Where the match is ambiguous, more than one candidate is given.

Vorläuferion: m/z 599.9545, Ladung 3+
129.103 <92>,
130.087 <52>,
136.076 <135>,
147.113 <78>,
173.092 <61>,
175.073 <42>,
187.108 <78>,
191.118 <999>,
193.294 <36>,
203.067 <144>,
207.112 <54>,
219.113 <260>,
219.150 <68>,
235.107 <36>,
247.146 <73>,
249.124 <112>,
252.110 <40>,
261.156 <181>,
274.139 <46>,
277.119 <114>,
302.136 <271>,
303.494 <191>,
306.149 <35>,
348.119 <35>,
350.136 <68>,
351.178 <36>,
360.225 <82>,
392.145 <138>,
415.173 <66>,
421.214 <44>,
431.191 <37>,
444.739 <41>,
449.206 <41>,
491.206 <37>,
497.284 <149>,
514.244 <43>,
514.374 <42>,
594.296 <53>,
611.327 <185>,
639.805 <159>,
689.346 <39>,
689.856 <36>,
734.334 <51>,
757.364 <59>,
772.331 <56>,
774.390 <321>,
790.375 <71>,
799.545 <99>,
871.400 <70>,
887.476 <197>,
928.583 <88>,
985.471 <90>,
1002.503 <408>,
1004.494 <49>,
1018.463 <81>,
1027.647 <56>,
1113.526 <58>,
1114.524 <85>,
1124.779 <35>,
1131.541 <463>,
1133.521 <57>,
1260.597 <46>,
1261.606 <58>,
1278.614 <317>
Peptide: AFSDVFEDLYNHVNK (99%)
Mods: none
Theoretical neutral mass: 1796.8370 Da
Mass error: +2.6 ppm
Protein match: Ribonucleoside-diphosphate reductase large subunit (RnrL, P48591)
Species: Drosophila melanogaster
Residues whose order the peaks leave open: A1-F2
Assigned peaks:
147.113: y1+
261.156: y2+
360.225: y3+
497.284: y4+
611.327: y5+
774.390: y6+
887.476: y7+
1002.503: y8+
1131.541: y9+
1278.614: y10+
639.805: y10++
689.346: y11++
790.375: y13++
219.113: b2+
306.149: b3+
129.103: y1-H2O+
130.087: y1-NH3+
594.296: y5-NH3+
757.364: y6-NH3+
985.471: y8-NH3+
1113.526: y9-H2O+
1114.524: y9-NH3+
1260.597: y10-H2O+
191.118: a2+
175.073: internal SD-CO
203.067: internal SD
207.112: internal FS-CO
219.150: internal VF-CO
235.107: internal FS
247.146: internal VF
249.124: internal FE-CO
252.110: internal NH
277.119: internal FE
302.136: internal SDV
350.136: internal FSD
351.178: internal NHV
392.145: internal FED
415.173: internal YNH
449.206: internal FSDV
514.244: internal YNHV
136.076: Y immonium
1261.606: y10-H2O+ isotope
Likely also present: TAVETAILLLR [z=2] - b2+ 173.092, y4+ 514.374, y7+ 799.545, y8+ 928.583, y9+ 1027.647

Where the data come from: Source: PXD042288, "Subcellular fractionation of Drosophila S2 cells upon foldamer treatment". The specimen is from Drosophila melanogaster. Recorded for this sample: material: cultured cells; medium: Schneider's Drosophila medium; time: 48 h. Digestion enzyme: trypsin. Mass spectrometer: Q Exactive HF. Fragmentation method: HCD.